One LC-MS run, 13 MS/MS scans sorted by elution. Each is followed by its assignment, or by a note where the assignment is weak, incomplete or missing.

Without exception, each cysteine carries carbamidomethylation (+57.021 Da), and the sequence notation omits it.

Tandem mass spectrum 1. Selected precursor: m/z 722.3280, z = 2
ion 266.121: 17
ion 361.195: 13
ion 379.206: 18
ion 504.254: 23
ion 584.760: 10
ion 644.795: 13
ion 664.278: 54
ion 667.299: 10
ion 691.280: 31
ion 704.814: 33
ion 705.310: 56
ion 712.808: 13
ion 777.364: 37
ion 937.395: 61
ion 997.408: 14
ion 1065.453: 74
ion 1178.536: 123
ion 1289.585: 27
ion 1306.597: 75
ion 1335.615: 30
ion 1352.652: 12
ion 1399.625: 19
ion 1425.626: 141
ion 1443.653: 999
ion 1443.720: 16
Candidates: {"HQLQCLCTGNGR": 0.99}
What each peak is: [(266.121, "b2"), (361.195, "b3-H2O"), (379.206, "b3"), (504.254, "y5"), (644.795, "y11-H2O(2+)"), (664.278, "y6"), (667.299, "b5"), (777.364, "y7"), (937.395, "y8"), (1065.453, "y9"), (1178.536, "y10"), (1289.585, "y11-NH3"), (1306.597, "y11"), (1443.653, "precursor")]

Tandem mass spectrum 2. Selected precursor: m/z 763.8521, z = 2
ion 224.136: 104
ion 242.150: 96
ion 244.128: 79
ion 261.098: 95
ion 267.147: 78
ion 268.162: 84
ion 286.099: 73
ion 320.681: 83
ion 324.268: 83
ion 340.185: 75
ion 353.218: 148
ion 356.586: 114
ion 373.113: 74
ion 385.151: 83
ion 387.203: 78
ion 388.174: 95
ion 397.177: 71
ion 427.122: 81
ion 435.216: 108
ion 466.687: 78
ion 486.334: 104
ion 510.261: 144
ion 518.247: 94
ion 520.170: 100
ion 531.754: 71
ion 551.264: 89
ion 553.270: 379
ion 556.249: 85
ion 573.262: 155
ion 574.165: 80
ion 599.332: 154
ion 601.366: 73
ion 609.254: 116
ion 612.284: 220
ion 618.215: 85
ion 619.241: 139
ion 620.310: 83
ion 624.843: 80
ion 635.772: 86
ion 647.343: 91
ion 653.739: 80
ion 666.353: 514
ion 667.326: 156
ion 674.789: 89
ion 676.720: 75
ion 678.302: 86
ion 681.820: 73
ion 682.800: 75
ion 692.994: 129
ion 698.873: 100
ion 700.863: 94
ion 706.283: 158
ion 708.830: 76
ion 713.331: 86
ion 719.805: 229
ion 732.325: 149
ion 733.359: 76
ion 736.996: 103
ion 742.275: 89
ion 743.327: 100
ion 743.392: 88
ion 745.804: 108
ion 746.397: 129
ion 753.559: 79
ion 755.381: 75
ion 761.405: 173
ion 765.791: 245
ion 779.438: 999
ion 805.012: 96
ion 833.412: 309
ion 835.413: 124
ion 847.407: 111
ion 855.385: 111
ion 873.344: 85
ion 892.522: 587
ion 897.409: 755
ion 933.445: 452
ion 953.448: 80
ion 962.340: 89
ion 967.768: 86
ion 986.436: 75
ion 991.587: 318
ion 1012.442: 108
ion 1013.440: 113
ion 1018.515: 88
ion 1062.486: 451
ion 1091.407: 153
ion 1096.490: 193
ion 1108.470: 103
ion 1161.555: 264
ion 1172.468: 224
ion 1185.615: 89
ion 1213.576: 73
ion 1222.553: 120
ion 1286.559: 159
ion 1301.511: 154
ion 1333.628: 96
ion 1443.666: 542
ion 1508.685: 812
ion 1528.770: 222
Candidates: {"QLICDPSYLM(ox)DR": 0.45, "QLICDPSYIM(ox)DR": 0.45}
What each peak is (top candidate): [(224.136, "b2-H2O"), (242.150, "b2"), (612.284, "b5-H2O"), (713.331, "y5"), (833.412, "y7-CH4SO"), (897.409, "y7"), (1012.442, "y8"), (1013.440, "y8 iso1"), (1108.470, "y9-CH4SO"), (1172.468, "y9")]

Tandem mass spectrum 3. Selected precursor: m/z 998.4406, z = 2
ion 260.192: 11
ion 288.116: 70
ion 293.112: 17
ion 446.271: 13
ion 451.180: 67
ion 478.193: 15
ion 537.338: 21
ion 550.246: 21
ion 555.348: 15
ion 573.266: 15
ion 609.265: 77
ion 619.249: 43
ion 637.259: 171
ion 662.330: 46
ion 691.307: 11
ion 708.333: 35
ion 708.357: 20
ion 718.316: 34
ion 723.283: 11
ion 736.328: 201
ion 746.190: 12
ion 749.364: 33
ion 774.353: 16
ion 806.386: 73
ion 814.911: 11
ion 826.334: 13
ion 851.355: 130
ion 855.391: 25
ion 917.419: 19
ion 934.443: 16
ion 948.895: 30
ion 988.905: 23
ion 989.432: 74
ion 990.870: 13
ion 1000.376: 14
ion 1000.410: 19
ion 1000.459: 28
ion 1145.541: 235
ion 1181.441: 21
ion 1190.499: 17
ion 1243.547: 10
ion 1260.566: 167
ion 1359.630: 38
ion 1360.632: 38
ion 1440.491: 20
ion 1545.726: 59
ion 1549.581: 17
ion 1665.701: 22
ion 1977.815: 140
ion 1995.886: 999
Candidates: {"TGEYWVDPNQGSSEDAIK": 0.90}
What each peak is: [(260.192, "y2"), (288.116, "b3"), (293.112, "int EY"), (451.180, "b4"), (573.266, "y11(2+)"), (609.265, "a5"), (619.249, "b5-H2O"), (637.259, "b5"), (662.330, "y6"), (708.333, "a6"), (718.316, "b6-H2O"), (736.328, "b6"), (749.364, "y7"), (806.386, "y8"), (851.355, "b7"), (917.419, "y9-NH3"), (934.443, "y9"), (989.432, "precursor-H2O(2+)"), (1145.541, "y11"), (1190.499, "b10"), (1243.547, "y12-NH3"), (1260.566, "y12"), (1359.630, "y13"), (1360.632, "y13 iso1"), (1545.726, "y14"), (1995.886, "precursor")]

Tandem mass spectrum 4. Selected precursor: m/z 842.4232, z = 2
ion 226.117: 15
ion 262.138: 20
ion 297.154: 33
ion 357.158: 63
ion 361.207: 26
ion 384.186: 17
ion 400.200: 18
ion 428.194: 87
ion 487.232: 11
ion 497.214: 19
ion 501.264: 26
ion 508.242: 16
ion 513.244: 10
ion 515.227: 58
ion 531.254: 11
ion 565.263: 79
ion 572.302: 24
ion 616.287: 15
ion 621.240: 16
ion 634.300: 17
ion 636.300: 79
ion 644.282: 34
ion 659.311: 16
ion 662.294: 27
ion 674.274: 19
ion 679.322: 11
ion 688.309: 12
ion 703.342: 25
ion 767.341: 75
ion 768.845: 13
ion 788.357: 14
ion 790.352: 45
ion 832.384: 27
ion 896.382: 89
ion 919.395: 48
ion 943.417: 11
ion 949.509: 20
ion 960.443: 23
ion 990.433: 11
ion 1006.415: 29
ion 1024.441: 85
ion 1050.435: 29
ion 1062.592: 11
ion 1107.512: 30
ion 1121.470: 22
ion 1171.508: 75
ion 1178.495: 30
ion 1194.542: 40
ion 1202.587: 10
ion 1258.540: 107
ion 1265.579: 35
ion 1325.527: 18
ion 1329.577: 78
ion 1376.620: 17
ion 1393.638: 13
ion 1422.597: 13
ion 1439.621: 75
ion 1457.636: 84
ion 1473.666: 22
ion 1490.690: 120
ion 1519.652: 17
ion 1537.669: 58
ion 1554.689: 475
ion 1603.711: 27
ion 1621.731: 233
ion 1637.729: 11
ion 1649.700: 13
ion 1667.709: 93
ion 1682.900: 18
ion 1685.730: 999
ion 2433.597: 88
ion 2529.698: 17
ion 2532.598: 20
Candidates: {"YSNQEIAM(ox)ATVTALR": 0.60, "other": 0.40}
What each peak is: [(788.357, "b7-H2O"), (949.509, "y9"), (960.443, "b9-CH4SO"), (1006.415, "b9-H2O"), (1024.441, "b9"), (1062.592, "y10")]
Likely also present: MPQASFQEMAGM(ox)VDK, 2+, precursor 843.37. Ions: y2 262.138, b3 357.158, y3 361.207, b4 428.194, y4 508.242, b5 515.227, y5 565.263, y6 636.300, b6 662.294, y7 767.341, b7 790.352, y8 896.382, b8 919.395, b9 1050.435, b10 1121.470, y10 1171.508, b11 1178.495, y11 1258.540, b12 1325.527, y12 1329.577, y13 1457.636, y14 1554.689

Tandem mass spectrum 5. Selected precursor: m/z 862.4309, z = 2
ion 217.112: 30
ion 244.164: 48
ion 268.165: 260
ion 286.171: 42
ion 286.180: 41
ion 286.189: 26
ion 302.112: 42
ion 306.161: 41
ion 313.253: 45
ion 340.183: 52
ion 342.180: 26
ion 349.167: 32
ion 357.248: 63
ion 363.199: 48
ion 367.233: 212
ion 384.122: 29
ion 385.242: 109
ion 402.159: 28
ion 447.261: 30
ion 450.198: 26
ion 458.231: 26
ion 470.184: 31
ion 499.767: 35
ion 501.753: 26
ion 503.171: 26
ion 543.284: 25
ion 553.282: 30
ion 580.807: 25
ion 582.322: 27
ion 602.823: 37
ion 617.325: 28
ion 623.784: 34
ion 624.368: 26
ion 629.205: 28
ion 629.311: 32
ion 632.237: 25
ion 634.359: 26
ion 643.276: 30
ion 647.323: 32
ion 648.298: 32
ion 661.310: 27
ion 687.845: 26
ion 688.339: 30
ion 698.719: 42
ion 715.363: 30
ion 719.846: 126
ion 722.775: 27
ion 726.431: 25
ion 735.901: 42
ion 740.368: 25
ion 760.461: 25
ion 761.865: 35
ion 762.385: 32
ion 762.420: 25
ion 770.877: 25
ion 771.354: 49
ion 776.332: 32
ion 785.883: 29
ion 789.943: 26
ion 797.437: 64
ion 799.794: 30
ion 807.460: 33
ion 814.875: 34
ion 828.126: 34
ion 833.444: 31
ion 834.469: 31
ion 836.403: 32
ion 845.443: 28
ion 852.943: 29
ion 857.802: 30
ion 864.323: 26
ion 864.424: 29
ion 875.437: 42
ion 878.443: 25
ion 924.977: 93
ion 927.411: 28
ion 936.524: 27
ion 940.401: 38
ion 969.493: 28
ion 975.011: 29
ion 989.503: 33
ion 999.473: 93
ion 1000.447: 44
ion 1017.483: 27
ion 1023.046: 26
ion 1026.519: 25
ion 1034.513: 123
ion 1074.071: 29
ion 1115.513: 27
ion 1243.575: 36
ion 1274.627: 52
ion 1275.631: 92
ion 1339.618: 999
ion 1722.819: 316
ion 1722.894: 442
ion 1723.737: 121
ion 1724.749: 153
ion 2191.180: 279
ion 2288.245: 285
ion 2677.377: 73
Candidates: {"ALTVPELTQQM(ox)FDSK": 0.60, "other": 0.40}
What each peak is: [(268.165, "b3-H2O"), (286.180, "b3"), (340.183, "int PEL"), (349.167, "y3"), (357.248, "a4"), (367.233, "b4-H2O"), (385.242, "b4"), (450.198, "y7(2+)"), (643.276, "y5"), (661.310, "y11-H2O(2+)"), (687.845, "y12-CH4SO(2+)"), (719.846, "y12(2+)"), (761.865, "y13-NH3(2+)"), (807.460, "b8-H2O"), (1000.447, "y8"), (1339.618, "y11")]

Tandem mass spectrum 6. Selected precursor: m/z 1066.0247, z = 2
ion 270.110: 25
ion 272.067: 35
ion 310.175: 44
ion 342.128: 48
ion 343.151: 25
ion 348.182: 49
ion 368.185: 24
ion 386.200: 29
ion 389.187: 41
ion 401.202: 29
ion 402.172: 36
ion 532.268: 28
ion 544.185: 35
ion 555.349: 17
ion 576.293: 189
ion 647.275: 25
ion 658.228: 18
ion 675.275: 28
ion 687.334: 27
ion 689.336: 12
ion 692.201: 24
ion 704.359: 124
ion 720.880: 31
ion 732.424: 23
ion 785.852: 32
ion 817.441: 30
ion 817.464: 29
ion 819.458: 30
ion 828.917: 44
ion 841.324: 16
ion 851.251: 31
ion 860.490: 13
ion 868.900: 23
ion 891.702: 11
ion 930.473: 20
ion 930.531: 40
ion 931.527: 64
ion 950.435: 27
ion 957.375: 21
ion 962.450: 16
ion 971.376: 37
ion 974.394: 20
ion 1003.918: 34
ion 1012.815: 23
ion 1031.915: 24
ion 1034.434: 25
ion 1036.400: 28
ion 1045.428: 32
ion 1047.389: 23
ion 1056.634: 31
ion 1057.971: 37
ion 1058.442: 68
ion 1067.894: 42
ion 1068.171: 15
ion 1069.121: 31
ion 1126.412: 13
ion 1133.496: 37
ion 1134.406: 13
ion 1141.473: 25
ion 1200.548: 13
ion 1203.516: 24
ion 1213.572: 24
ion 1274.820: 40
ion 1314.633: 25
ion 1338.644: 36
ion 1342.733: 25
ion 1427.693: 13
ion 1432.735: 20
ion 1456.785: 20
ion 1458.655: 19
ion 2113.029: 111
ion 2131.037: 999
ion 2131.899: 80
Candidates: {"INDATCNNANILLQIDNSK": 0.90}
What each peak is: [(348.182, "y3"), (576.293, "y5"), (675.275, "b6"), (687.334, "y6-NH3"), (704.359, "y6"), (817.441, "y7"), (930.531, "y8"), (957.375, "b9-NH3"), (974.394, "b9"), (1314.633, "b12"), (1342.733, "y12"), (1427.693, "b13"), (1456.785, "y13"), (2131.037, "precursor")]

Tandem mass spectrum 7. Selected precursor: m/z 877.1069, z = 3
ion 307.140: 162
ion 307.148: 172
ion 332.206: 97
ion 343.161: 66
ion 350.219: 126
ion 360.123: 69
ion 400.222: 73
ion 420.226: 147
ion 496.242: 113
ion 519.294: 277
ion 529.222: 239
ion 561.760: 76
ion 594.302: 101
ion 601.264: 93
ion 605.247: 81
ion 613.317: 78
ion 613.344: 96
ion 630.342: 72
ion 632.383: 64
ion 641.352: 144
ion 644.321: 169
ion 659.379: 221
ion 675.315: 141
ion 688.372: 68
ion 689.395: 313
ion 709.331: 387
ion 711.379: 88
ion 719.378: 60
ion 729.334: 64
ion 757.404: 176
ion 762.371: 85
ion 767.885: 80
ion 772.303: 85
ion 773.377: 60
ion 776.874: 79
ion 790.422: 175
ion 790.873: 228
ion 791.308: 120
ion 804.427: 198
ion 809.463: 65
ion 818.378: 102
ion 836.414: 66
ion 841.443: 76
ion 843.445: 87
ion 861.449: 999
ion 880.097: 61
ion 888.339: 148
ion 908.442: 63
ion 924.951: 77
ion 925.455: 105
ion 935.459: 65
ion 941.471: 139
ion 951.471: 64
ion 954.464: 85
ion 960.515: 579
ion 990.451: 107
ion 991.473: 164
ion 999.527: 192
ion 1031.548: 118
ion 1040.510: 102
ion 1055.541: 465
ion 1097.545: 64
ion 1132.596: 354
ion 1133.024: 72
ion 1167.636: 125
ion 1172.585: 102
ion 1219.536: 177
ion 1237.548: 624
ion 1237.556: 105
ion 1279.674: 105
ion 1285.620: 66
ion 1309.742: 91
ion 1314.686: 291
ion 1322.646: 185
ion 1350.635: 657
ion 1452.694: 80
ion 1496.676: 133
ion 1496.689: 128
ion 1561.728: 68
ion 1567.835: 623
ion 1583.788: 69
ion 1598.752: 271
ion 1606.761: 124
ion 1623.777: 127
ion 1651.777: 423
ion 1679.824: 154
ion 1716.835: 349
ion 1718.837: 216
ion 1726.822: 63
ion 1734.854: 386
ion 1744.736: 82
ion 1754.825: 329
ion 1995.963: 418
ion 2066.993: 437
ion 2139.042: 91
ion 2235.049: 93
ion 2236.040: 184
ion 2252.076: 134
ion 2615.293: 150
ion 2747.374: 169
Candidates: {"HVLPM(ox)DPTTNDLFTAVGDGIVLCK": 0.99}
What each peak is: [(307.140, "y2"), (332.206, "b3-H2O"), (343.161, "int NDL"), (350.219, "b3"), (360.123, "int PM(ox)D"), (420.226, "y3"), (519.294, "y4"), (529.222, "int PTTND"), (561.760, "b10(2+)"), (594.302, "b5"), (632.383, "y5"), (688.372, "y13-NH3(2+)"), (689.395, "y6"), (709.331, "b6"), (790.873, "b14-H2O(2+)"), (804.427, "y7"), (843.445, "y8-H2O"), (861.449, "y8"), (960.515, "y9"), (990.451, "b19-H2O(2+)"), (1031.548, "y10"), (1132.596, "y11"), (1219.536, "b11-H2O"), (1237.548, "b11"), (1279.674, "y12"), (1322.646, "a12"), (1350.635, "b12"), (1598.752, "b14"), (1651.777, "b15-H2O")]

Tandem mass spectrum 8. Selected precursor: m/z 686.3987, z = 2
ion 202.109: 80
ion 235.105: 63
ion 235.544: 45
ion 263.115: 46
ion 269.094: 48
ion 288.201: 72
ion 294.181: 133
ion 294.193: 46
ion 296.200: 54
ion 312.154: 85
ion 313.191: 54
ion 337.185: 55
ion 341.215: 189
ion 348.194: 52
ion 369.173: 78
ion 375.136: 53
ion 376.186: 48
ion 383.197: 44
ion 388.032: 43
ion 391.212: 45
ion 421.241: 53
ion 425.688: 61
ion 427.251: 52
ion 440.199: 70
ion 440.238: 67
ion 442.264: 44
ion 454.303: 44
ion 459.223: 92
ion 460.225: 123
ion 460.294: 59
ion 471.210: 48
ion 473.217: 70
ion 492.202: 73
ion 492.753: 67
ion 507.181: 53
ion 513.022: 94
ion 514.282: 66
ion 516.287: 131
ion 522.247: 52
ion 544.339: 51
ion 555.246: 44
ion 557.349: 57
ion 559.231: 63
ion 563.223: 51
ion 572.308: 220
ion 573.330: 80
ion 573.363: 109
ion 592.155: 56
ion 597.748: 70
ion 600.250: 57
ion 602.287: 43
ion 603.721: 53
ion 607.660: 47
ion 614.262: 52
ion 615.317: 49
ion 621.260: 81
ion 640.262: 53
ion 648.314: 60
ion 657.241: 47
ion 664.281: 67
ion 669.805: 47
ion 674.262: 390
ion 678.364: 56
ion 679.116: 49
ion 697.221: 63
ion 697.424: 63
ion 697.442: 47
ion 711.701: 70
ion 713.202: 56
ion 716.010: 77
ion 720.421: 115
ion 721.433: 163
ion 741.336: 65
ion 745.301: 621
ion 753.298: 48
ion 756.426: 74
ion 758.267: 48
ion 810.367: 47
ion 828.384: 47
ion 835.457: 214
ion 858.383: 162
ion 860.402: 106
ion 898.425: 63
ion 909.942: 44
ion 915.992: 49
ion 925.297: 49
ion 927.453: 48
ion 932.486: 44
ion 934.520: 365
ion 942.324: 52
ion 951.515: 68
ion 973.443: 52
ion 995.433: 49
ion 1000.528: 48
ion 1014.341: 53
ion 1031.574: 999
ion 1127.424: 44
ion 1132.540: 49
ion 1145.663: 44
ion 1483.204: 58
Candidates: {"INLPVDFIIAEK": 0.90}
What each peak is: [(312.154, "int PVD"), (341.215, "b3"), (376.186, "int DFI"), (421.241, "b4-NH3"), (427.251, "int IIAE"), (442.264, "y4-H2O"), (459.223, "int PVDF"), (516.287, "y9(2+)"), (572.308, "int PVDFI"), (573.363, "y5"), (720.421, "y6"), (835.457, "y7"), (934.520, "y8"), (1031.574, "y9")]

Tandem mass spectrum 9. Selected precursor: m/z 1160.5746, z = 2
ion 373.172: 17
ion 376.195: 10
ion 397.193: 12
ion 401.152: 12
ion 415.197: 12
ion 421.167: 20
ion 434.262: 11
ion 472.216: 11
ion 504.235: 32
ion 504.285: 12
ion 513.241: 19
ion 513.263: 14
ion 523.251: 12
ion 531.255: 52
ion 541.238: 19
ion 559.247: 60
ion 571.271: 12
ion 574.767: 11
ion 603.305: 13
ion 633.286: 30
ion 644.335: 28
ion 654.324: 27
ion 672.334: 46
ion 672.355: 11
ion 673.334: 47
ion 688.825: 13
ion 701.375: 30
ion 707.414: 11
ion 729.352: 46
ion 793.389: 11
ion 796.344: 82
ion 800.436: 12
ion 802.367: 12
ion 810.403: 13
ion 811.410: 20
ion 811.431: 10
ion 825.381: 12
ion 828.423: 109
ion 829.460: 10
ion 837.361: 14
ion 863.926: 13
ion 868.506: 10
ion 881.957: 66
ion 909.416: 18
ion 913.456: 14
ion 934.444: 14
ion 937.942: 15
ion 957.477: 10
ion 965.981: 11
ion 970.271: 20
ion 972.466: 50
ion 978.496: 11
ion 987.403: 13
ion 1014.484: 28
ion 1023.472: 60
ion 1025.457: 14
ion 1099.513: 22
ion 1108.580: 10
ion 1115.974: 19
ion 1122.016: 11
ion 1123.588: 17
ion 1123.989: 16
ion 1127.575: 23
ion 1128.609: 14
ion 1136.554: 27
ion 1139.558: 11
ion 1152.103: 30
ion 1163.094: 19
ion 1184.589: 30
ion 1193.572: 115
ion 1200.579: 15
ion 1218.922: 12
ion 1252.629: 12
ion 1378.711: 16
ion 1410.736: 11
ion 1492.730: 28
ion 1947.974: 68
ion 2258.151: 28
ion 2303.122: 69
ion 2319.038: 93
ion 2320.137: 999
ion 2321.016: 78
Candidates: {"GSDLWLGVDALGLNIYEQNDK": 0.99}
What each peak is: [(373.172, "b4"), (415.197, "int DLW"), (421.167, "int YEQ"), (504.235, "y4"), (531.255, "a5"), (541.238, "b5-H2O"), (559.247, "b5"), (633.286, "y5"), (644.335, "a6"), (654.324, "b6-H2O"), (672.334, "b6"), (729.352, "b7"), (796.344, "y6"), (810.403, "b8-H2O"), (828.423, "b8"), (909.416, "y7"), (965.981, "y17-NH3(2+)"), (1014.484, "b10"), (1023.472, "y8"), (1127.575, "b11"), (1136.554, "y9"), (1184.589, "b12"), (1193.572, "y10"), (1492.730, "y13"), (1947.974, "y17"), (2320.137, "precursor")]

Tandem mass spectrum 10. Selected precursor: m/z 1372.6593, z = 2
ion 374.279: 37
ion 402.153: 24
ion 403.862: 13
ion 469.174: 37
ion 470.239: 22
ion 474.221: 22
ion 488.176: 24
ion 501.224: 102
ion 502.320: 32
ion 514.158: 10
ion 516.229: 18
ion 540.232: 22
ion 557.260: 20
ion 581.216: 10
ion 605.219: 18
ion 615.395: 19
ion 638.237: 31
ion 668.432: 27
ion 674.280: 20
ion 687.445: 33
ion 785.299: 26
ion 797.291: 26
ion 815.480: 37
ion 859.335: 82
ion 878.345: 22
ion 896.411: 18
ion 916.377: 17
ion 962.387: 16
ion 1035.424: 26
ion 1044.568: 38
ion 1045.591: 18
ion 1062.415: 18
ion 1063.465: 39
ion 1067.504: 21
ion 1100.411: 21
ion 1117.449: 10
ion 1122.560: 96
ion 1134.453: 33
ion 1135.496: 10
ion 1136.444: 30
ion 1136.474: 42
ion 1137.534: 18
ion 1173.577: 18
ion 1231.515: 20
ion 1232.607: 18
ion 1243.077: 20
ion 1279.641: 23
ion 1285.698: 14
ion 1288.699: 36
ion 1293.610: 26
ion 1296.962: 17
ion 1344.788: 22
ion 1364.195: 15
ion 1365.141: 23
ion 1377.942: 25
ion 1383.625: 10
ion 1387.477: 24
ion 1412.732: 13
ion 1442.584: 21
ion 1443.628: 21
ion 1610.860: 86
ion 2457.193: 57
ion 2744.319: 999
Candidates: {"DATNVGDEGGFAPNILEDNEALELLK": 0.90}
What each peak is: [(402.153, "b4"), (501.224, "b5"), (502.320, "y4"), (540.232, "b6-H2O"), (615.395, "y5"), (668.432, "y6-H2O"), (785.299, "b8-NH3"), (815.480, "y7"), (859.335, "b9"), (916.377, "b10"), (1044.568, "y9"), (1117.449, "b12-NH3"), (1122.560, "y21(2+)"), (1134.453, "b12"), (1173.577, "y10"), (1231.515, "b13"), (1279.641, "y24(2+)"), (1610.860, "y14"), (2457.193, "y23"), (2744.319, "precursor")]

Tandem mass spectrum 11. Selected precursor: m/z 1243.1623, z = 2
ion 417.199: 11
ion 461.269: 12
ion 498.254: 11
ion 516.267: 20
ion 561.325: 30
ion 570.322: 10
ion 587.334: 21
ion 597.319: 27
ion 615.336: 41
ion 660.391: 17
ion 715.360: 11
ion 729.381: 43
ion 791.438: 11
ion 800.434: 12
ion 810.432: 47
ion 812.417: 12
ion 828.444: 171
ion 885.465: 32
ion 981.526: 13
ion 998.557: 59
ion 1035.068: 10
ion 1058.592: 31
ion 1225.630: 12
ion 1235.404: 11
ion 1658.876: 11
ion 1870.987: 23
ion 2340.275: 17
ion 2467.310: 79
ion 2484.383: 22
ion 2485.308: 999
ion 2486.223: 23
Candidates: {"SITDVVNVGIGGSDLGPLMVTEALK": 0.90}
What each peak is: [(417.199, "b4"), (498.254, "b5-H2O"), (516.267, "b5"), (561.325, "y5"), (597.319, "b6-H2O"), (615.336, "b6"), (660.391, "y6"), (729.381, "b7"), (791.438, "y7"), (810.432, "b8-H2O"), (828.444, "b8"), (885.465, "b9"), (981.526, "b10-NH3"), (998.557, "b10"), (1035.068, "y21(2+)"), (1058.592, "y10"), (1870.987, "y19"), (2485.308, "precursor")]

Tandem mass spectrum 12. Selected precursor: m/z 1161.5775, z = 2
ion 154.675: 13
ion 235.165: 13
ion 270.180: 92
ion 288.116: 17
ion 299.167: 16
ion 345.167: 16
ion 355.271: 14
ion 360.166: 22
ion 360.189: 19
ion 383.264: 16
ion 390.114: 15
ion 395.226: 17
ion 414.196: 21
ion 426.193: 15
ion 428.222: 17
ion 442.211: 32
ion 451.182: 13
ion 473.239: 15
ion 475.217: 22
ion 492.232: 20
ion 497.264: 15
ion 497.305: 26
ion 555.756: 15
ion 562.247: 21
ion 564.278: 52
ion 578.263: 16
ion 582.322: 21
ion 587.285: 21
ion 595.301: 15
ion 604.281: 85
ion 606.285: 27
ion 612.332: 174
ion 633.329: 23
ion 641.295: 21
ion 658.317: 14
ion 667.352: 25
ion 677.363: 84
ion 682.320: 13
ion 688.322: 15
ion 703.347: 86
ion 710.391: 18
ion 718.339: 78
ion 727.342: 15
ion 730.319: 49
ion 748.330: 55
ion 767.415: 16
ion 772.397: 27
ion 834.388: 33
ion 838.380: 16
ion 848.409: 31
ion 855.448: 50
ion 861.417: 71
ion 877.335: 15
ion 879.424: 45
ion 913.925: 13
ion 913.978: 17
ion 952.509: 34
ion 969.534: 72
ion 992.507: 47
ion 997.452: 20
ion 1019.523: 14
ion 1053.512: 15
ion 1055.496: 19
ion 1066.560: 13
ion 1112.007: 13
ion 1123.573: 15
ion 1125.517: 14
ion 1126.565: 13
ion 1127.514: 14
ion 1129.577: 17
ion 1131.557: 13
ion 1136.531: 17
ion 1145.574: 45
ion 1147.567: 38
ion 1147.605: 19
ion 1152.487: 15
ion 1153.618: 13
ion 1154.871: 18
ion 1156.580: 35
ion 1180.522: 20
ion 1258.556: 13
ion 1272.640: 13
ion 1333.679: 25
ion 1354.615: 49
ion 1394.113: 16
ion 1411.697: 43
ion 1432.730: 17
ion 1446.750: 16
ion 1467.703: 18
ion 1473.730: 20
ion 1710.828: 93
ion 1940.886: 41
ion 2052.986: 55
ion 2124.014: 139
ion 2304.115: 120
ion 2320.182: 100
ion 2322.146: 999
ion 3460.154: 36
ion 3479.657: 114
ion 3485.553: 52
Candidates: {"VVAINDPFIDLQYMVYM(ox)FK": 0.99}
What each peak is: [(270.180, "b3"), (355.271, "a4"), (383.264, "b4"), (414.196, "int AIND"), (473.239, "int DPFI"), (497.305, "b5"), (595.301, "b6-NH3"), (604.281, "y4"), (612.332, "b6"), (703.347, "y5"), (834.388, "y6"), (952.509, "b9-NH3"), (969.534, "b9"), (997.452, "y7"), (1053.512, "y17-H2O(2+)"), (1066.560, "b10-H2O"), (1125.517, "y8"), (1129.577, "precursor-CH4SO(2+)"), (1710.828, "y13"), (2052.986, "y16"), (2124.014, "y17"), (2322.146, "precursor")]

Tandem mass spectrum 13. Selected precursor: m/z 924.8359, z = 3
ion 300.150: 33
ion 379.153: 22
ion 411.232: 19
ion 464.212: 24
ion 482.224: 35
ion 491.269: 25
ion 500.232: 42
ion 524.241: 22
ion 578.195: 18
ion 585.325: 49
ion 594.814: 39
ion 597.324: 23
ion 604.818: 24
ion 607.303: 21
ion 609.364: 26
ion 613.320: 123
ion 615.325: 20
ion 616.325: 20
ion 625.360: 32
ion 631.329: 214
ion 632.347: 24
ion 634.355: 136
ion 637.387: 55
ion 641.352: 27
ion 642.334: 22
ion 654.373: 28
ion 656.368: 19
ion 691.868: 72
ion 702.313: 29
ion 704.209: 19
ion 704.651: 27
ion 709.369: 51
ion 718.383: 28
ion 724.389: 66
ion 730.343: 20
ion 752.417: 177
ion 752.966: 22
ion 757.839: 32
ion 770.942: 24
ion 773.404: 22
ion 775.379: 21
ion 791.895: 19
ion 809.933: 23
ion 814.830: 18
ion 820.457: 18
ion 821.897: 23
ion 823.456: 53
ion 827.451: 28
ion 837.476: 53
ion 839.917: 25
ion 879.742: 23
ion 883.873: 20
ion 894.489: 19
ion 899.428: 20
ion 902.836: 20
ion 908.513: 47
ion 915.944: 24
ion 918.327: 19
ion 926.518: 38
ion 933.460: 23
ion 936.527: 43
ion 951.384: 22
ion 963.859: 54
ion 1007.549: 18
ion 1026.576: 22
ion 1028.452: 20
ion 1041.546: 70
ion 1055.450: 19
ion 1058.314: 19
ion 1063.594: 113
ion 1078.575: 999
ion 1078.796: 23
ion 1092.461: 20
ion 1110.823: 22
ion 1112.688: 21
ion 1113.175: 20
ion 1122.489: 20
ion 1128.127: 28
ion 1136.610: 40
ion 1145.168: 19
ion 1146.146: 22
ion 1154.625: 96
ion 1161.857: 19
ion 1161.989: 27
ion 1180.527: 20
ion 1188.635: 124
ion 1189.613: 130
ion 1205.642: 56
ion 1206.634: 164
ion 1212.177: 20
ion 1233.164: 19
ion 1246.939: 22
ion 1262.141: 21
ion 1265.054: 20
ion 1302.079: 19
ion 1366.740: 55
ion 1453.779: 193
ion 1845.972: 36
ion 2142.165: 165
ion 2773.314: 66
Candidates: {"EISTSLPVVDLIDAIQPGSISYDLVK": 0.90}
What each peak is: [(491.269, "y9(2+)"), (500.232, "b5-H2O"), (594.814, "y11-H2O(2+)"), (613.320, "b6-H2O"), (631.329, "b6"), (637.387, "int PVVDLI"), (724.389, "y6"), (809.933, "y15(2+)"), (827.451, "b8"), (837.476, "y7"), (908.513, "b9-H2O"), (926.518, "b9"), (1041.546, "b10"), (1078.575, "y10"), (1128.127, "y21(2+)"), (1136.610, "b11-H2O"), (1154.625, "b11"), (1188.635, "y11-H2O"), (1189.613, "y11-NH3"), (1206.634, "y11"), (1453.779, "b14"), (2142.165, "y20")]

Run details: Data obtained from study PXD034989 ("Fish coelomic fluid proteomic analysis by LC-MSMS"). The study characterises the proteome of rainbow trout coelomic fluid and looks for proteins that explain why salmonid eggs stay viable after ovulation. Coelomic fluid from three salmonid species was compared with ovarian fluid from non-salmonid fishes. Rainbow trout coelomic fluid was also fractionated by gel filtration and anion exchange, and the fractions that preserved egg viability were analysed. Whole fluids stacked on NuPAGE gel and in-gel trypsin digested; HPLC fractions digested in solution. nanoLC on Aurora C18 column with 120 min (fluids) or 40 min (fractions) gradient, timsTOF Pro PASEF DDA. The digest was prepared with trypsin. The measurements were made on timsTOF Pro.